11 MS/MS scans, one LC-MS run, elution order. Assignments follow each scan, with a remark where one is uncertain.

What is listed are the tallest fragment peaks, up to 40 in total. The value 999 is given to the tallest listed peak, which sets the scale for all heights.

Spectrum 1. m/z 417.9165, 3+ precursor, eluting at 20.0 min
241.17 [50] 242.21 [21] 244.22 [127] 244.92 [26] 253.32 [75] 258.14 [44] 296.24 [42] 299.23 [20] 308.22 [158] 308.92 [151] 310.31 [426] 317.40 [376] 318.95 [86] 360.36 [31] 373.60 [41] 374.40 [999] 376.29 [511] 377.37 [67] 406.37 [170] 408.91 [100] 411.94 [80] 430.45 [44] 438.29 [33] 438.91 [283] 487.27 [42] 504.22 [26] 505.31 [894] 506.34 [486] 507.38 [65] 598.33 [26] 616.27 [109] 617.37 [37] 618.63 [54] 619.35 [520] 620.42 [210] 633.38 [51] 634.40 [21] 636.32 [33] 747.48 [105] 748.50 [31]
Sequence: [TMT6plex]-FAEGLEK[TMT6plex] (prob. 95%)
PTMs: a TMT 6/10/11-plex tag on the N-terminus and a TMT 6/10/11-plex tag on K7; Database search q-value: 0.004; Protein match: Rho GTPase-activating protein 45 (ARHGAP45, Q92619); Order not fixed by the main ion series: A2-G4
Explained peaks:
y1: 376.29
y2: 505.31
y3: 618.63
y6^2+: 438.29
b5: 747.48
b5^2+: 374.40
y2-H2O: 487.27
b4-H2O^2+: 308.92
b5 isotope: 748.50

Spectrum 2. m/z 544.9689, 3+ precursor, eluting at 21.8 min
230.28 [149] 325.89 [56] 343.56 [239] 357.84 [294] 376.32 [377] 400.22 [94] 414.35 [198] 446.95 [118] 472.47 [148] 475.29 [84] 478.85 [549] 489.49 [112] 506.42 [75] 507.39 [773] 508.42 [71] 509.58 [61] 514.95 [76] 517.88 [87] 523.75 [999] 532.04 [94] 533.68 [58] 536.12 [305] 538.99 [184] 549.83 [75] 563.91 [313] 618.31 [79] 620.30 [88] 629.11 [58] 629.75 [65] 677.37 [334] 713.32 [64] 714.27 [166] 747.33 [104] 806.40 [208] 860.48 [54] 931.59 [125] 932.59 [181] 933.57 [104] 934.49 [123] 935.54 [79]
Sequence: [TMT6plex]-EM[Oxidation]AHLEGLMK[TMT6plex] (prob. 98%)
PTMs: a TMT 6/10/11-plex tag on the N-terminus, oxidation on M2 and a TMT 6/10/11-plex tag on K10; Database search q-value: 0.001; Protein match: Neogenin (NEO1, Q92859); Order not fixed by the main ion series: E1-H4, G7-L8
Explained peaks:
y1: 376.32
y4: 677.37
y5: 806.40
b4: 714.27
b4^2+: 357.84
b5^2+: 414.35
b6^2+: 478.85
b8^2+: 563.91
b7^2+ or y2: 507.39
y3 or b9-H2O^2+: 620.30
precursor-H2O^3+: 538.99

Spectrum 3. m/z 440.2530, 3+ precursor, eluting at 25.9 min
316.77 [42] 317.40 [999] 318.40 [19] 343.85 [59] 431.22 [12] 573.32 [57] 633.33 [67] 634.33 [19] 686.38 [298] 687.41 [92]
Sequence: [TMT6plex]-DDLIPC[Carbamidomethyl]K[TMT6plex] (prob. 90%)
PTMs: a TMT 6/10/11-plex tag on the N-terminus, carbamidomethylation on C6 and a TMT 6/10/11-plex tag on K7; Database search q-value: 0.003; Protein match: Peripheral plasma membrane protein CASK (CASK, O14936); Order not fixed by the main ion series: D1-L3, P5-K7
Explained peaks:
y3: 633.33
b3: 573.32
b4: 686.38
b4^2+: 343.85
y3^2+ or a1: 317.40
y3 isotope: 634.33
b4 isotope: 687.41

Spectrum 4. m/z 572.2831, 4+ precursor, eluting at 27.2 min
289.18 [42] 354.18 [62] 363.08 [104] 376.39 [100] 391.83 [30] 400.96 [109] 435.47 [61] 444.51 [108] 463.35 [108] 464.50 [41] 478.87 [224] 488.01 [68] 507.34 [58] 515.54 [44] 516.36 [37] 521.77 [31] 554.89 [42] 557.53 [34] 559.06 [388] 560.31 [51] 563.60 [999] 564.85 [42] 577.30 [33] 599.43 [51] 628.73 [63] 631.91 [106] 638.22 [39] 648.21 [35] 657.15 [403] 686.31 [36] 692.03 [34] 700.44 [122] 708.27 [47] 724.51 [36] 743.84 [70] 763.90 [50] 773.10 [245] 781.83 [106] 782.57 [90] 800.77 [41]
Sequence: [TMT6plex]-SGPGASGGSSGDPDGFFNSK[TMT6plex] (prob. 99%)
PTMs: a TMT 6/10/11-plex tag on the N-terminus and a TMT 6/10/11-plex tag on K20; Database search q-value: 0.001; Protein match: Ephrin-B1 (EFNB1, P98172); Order not fixed by the main ion series: S1-A5, G11-F16
Explained peaks:
y1: 376.39
y2: 463.35
y3: 577.30
y4: 724.51
y4^2+: 363.08
y10^2+: 657.15
y11^2+: 700.44
b5: 599.43
b6: 686.31
b8^2+: 400.96
b9^2+: 444.51
b10^2+: 488.01
b16^2+: 781.83
b10-H2O^2+: 478.87
y2 isotope: 464.50

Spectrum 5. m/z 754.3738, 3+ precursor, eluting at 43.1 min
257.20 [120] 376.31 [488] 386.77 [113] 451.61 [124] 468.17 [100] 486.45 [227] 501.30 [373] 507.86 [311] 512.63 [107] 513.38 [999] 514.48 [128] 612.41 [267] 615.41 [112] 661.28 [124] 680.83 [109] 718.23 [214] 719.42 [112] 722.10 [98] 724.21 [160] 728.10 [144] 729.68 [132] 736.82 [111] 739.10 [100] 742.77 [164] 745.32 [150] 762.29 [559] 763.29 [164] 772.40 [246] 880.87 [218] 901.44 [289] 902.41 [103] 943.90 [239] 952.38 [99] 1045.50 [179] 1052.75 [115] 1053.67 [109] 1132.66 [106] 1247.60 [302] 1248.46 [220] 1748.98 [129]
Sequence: [TMT6plex]-VGDC[Carbamidomethyl]TPWSDIEC[Carbamidomethyl]VHK[TMT6plex] (prob. 99%)
PTMs: a TMT 6/10/11-plex tag on the N-terminus, carbamidomethylation on C4, carbamidomethylation on C12 and a TMT 6/10/11-plex tag on K15; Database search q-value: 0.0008; Protein match: Tumor necrosis factor receptor superfamily member 10B (TNFRSF10B, O14763); Order not fixed by the main ion series: V1-D3, P6-W7
Explained peaks:
y1: 376.31
y2: 513.38
y2^2+: 257.20
y3: 612.41
y4: 772.40
y4^2+: 386.77
y5: 901.44
y6^2+: 507.86
y12^2+: 880.87
b3: 501.30
b4: 661.28
b5: 762.29
b7: 1045.50
b8: 1132.66
b9: 1247.60
b10^2+: 680.83
b11^2+: 745.32
b14^2+: 943.90
b9-H2O^2+: 615.41
b11-H2O^2+ or b11-NH3^2+: 736.82
y2 isotope: 514.48
b5 isotope: 763.29
y5 isotope: 902.41
b9 isotope: 1248.46

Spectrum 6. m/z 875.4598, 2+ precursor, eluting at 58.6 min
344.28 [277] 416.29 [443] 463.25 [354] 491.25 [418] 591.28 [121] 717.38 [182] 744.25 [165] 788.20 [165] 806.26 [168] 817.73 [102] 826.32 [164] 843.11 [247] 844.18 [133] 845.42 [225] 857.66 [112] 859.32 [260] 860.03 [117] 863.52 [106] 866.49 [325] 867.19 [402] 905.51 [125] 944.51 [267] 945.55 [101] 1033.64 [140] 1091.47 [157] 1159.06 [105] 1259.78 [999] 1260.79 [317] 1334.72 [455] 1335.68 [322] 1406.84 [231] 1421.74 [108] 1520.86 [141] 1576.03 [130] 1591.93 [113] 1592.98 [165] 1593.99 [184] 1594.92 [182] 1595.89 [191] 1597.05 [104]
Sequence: [TMT6plex]-NFPEQVFQDLQR (prob. 99%)
PTMs: a TMT 6/10/11-plex tag on the N-terminus; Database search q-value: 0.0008; Protein match: Microtubule-actin cross-linking factor 1, isoforms 6/7 (MACF1, O94854); Order not fixed by the main ion series: P3-E4, Q8-D9, L10-Q11
Explained peaks:
y3: 416.29
y6: 806.26
y7: 905.51
y8: 1033.64
y10: 1259.78
y11: 1406.84
b1: 344.28
b2: 491.25
b4: 717.38
b5: 845.42
b6: 944.51
b7: 1091.47
b9: 1334.72
b11: 1576.03
a2: 463.25
precursor-H2O^2+: 866.49
b6 isotope: 945.55
y10 isotope: 1260.79
b9 isotope: 1335.68

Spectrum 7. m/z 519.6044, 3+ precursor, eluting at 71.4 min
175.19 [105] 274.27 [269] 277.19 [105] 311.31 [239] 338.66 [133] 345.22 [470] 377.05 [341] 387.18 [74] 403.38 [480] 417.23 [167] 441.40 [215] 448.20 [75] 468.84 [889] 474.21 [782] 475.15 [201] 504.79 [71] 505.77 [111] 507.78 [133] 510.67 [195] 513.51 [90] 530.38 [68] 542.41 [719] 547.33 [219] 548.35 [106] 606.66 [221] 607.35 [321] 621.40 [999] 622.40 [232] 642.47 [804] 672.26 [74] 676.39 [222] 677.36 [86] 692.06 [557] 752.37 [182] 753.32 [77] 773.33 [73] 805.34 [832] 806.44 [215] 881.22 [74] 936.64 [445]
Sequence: [TMT6plex]-AFVEEMFEAVR (prob. 99%)
PTMs: a TMT 6/10/11-plex tag on the N-terminus; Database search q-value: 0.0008; Protein match: Microfibril-associated glycoprotein 3 (MFAP3, P55082); Order not fixed by the main ion series: A1-F2
Explained peaks:
y1: 175.19
y2: 274.27
y3: 345.22
y4: 474.21
y5: 621.40
y5^2+: 311.31
y6: 752.37
y6^2+: 377.05
y7^2+: 441.40
y8^2+: 505.77
b2: 448.20
b3: 547.33
b4: 676.39
b4^2+: 338.66
b5: 805.34
b5^2+: 403.38
b6^2+: 468.84
b7^2+: 542.41
b8^2+: 606.66
b9^2+: 642.47
b10^2+: 692.06
b3-NH3: 530.38
y4 isotope: 475.15
b3 isotope: 548.35
y5 isotope: 622.40
b4 isotope: 677.36
y6 isotope: 753.32
b5 isotope: 806.44

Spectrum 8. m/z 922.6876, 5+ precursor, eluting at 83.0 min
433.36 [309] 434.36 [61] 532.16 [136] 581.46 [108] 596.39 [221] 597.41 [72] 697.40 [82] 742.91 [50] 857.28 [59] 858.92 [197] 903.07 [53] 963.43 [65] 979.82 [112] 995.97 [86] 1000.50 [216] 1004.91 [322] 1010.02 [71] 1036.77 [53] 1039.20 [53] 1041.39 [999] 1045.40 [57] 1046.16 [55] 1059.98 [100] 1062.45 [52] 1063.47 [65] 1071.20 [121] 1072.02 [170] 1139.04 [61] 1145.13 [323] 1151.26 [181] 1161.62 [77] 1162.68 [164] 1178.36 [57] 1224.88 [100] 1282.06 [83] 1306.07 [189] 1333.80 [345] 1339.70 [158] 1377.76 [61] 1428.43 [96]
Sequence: [TMT6plex]-GEELFTGVVPILVELDGDVNGHK[TMT6plex]FSVSGEGEGDATYGK[TMT6plex] (prob. 60%)
Explained peaks:
y2: 433.36
y3: 596.39
y4: 697.40
b7: 963.43
b8: 1062.45
b9: 1161.62
b9^2+: 581.46
b12^2+: 742.91
b26^3+: 1071.20
y2 isotope: 434.36
y3 isotope: 597.41

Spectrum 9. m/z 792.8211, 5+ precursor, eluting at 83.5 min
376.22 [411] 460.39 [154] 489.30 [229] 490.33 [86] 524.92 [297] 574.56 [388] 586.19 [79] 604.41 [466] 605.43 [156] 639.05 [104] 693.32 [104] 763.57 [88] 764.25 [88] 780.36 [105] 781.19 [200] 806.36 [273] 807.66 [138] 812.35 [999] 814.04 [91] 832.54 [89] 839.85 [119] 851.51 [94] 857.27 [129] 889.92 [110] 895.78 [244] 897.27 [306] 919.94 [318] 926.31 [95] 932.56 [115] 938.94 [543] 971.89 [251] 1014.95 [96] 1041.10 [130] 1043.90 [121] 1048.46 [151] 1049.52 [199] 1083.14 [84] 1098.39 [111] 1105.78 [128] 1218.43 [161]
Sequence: [TMT6plex]-GYGWLLEVEDDDPEDNK[TMT6plex]PLLEELDIDLK[TMT6plex] (prob. 90%)
PTMs: a TMT 6/10/11-plex tag on the N-terminus, a TMT 6/10/11-plex tag on K17 and a TMT 6/10/11-plex tag on K28; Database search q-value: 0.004; Protein match: Protein YIPF4 (YIPF4, Q9BSR8); Order not fixed by the main ion series: G1-W4, E9-D10, D11-L23, D24-I25
Explained peaks:
y1: 376.22
y2: 489.30
y3: 604.41
y5: 832.54
y18^3+: 857.27
b4: 693.32
b5: 806.36
b6^2+: 460.39
b7: 1048.46
b7^2+: 524.92
b8^2+: 574.56
y3-H2O: 586.19
y2 isotope: 490.33
y3 isotope: 605.43

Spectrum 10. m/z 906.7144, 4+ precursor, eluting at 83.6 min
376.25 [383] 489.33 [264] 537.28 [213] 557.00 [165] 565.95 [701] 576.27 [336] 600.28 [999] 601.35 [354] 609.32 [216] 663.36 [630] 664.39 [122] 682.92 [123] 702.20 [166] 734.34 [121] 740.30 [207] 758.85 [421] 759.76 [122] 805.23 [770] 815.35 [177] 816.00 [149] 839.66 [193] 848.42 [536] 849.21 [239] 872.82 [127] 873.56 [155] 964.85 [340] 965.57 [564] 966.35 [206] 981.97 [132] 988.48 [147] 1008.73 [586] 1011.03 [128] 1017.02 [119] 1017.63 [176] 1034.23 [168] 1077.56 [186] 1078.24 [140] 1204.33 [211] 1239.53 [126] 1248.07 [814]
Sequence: [TMT6plex]-EQLPPMSEDFLLDALSEDFSGPQNASSLK[TMT6plex] (prob. 90%)
PTMs: a TMT 6/10/11-plex tag on the N-terminus and a TMT 6/10/11-plex tag on K29; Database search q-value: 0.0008; Protein match: Calpastatin (CAST, P20810); Order not fixed by the main ion series: E1-L3, P4-L11, D13-L15, P22-Q23
Explained peaks:
y1: 376.25
y2: 489.33
y3: 576.27
y4: 663.36
y5: 734.34
y6: 848.42
y8^2+: 537.28
y9^2+: 565.95
y10^2+: 609.32
y11^2+: 682.92
y12^2+: 740.30
b3: 600.28
b11^2+: 758.85
b12^2+: 815.35
b15^2+: 964.85
b16^2+: 1008.73
b19^2+: 1204.33
b20^2+: 1248.07
b9-NH3: 1239.53
b3 isotope: 601.35
y4 isotope: 664.39

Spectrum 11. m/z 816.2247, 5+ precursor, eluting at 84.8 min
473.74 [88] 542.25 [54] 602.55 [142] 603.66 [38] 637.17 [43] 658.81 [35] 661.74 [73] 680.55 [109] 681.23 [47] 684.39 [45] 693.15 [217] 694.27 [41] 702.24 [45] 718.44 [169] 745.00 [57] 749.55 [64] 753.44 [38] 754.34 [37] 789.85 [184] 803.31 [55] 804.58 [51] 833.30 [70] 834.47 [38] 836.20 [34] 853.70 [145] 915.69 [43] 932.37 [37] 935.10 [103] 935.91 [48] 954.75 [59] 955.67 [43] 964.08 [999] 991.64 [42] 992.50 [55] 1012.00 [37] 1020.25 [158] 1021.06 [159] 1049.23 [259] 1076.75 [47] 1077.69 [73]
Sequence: [TMT6plex]-NSEAAMLQELNFGAYLGLPAFLLPLNQEDNTNLAR (prob. 60%)
Explained peaks:
y7: 803.31
y8: 932.37
y12^2+: 693.15
b5: 702.24
b6: 833.30
b7^2+: 473.74
b9^2+: 602.55
b14^2+: 853.70
b15^2+: 935.10
b3-H2O: 542.25
y18^2+ or b17^2+: 1020.25
b6 isotope: 834.47

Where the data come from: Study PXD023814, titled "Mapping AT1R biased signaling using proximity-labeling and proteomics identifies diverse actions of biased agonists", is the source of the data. Biological source: Homo sapiens. The sample: material: cells (streptavidin-enriched proximity-labeled proteins); genotype: doxycycline-inducible AT1R-APEX overexpression; extract: biotin-streptavidin enrichment; method: TMT multiplexed labeling, Orbitrap. Proteolysis: trypsin. Fragmentation: CID. Fragment tolerance: 0.5 m/z.